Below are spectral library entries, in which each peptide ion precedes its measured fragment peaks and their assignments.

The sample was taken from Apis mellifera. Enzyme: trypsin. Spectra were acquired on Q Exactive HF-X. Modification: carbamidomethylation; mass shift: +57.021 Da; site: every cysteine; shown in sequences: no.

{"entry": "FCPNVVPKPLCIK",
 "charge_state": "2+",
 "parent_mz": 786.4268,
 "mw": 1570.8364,
 "ms2": [[116.106, 4], [120.081, 21, "imm F"], [126.055, 4], [129.102, 4, "y1-H2O"], [130.720, 4], [138.055, 7], [147.113, 7, "y1"], [155.985, 4], [165.102, 38], [180.689, 4], [199.180, 9], [204.087, 6], [204.134, 9], [212.103, 19, "int PN"], [233.253, 5], [256.201, 4], [260.197, 5, "y2"], [264.234, 4], [270.181, 4], [280.111, 11, "a2"], [290.480, 4], [291.080, 4], [307.645, 4], [308.106, 22, "b2"], [311.171, 36, "int PNV"], [317.218, 28], [339.202, 16], [357.214, 10], [382.244, 7], [410.240, 10, "int PNVV"], [420.227, 6, "y3"], [430.303, 11], [442.302, 7], [452.287, 20], [470.296, 9], [471.202, 5, "int CPNV"], [517.334, 20], [527.250, 5], [565.369, 10], [570.273, 5], [588.548, 5], [618.273, 9, "b5"], [630.365, 30, "y5"], [630.417, 8], [632.876, 51, "y11²⁺"], [639.310, 5], [696.393, 7], [709.402, 7, "int PKPLCI"], [712.889, 13, "y12²⁺"], [741.484, 7], [751.397, 5], [766.845, 6], [768.425, 10], [776.868, 5], [839.279, 6], [855.510, 100, "y7"], [954.581, 35, "y8"], [974.262, 7], [1053.647, 10, "y9"], [1054.663, 8], [1211.435, 7], [1264.745, 80, "y11"], [1533.130, 7], [1549.821, 8]]}
Confidence: 0.99

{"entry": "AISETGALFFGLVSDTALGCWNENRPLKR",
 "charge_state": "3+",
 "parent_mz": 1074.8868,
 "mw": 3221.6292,
 "ms2": [[110.072, 7], [157.134, 9, "a2"], [175.119, 7, "y1"], [185.129, 6, "b2"], [212.103, 2], [217.082, 2, "int SE"], [233.150, 5], [272.161, 3, "b3"], [318.131, 2, "int SET"], [394.291, 2], [401.240, 3], [409.220, 2], [428.177, 4], [437.216, 3], [446.188, 2], [499.214, 2], [541.262, 2, "b6-H2O"], [551.259, 4], [559.272, 3, "b6"], [612.299, 3, "b7-H2O"], [630.310, 5, "b7"], [664.341, 6], [743.391, 2, "b8"], [779.369, 5], [878.437, 6], [901.537, 3], [991.521, 3], [1028.333, 2], [1051.155, 2], [1054.350, 4], [1054.554, 4], [1054.754, 3], [1085.052, 2, "y19-NH3²⁺"], [1120.562, 4], [1167.095, 4, "y20²⁺"], [1195.618, 3], [1232.124, 2, "y21-NH3²⁺"], [1240.629, 8, "y21²⁺"], [1259.902, 2], [1260.155, 3], [1303.177, 2], [1315.647, 3], [1476.257, 2, "y26²⁺"], [1614.827, 2], [1714.880, 25, "y14"], [1916.938, 11, "y16"], [2015.999, 11, "y17"], [2129.097, 8, "y18"], [2186.119, 58, "y19"], [2317.163, 5], [2333.180, 61, "y20"], [2480.250, 100, "y21"], [2524.304, 9], [2575.324, 5, "y22-H2O"], [2586.362, 5], [2593.333, 60, "y22"], [2664.365, 21, "y23"], [2713.420, 5], [2721.393, 60, "y24"], [2741.391, 11], [2822.450, 41, "y25"], [2951.481, 8, "y26"], [3019.485, 4], [3037.510, 33]]}
Confidence: 0.99

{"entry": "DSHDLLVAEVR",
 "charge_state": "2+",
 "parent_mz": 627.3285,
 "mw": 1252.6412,
 "ms2": [[101.071, 58], [110.072, 43, "imm H"], [129.103, 24], [130.086, 16], [147.113, 26], [175.119, 15, "y1"], [203.094, 46], [204.134, 20], [219.113, 14], [248.161, 20], [253.093, 14], [264.135, 71], [267.067, 17], [274.187, 31, "y2"], [324.621, 14], [340.125, 15, "b3"], [366.181, 52], [377.090, 14], [380.659, 69], [394.177, 27], [395.135, 12], [403.171, 32], [409.109, 13], [411.202, 13], [416.178, 39], [421.108, 12], [435.167, 16], [437.105, 23], [452.169, 26], [455.152, 42, "b4"], [465.122, 25], [468.705, 12], [474.268, 21, "y4"], [491.192, 13], [499.705, 14], [508.218, 16], [526.297, 34, "y9²⁺"], [534.144, 22], [535.719, 13], [548.251, 25], [562.139, 36], [568.235, 17, "b5"], [573.335, 36, "y5"], [579.164, 22], [593.307, 12], [621.302, 22], [681.318, 14, "b6"], [686.420, 42, "y6"], [692.250, 38], [707.278, 15], [734.387, 21], [751.272, 19], [758.305, 13], [799.504, 54, "y7"], [875.333, 31], [903.330, 20], [914.533, 100, "y8"], [920.359, 12], [959.358, 25], [960.352, 29], [985.384, 26], [1003.401, 35], [1047.384, 13], [1253.652, 50, "parent"]]}
Confidence: 0.99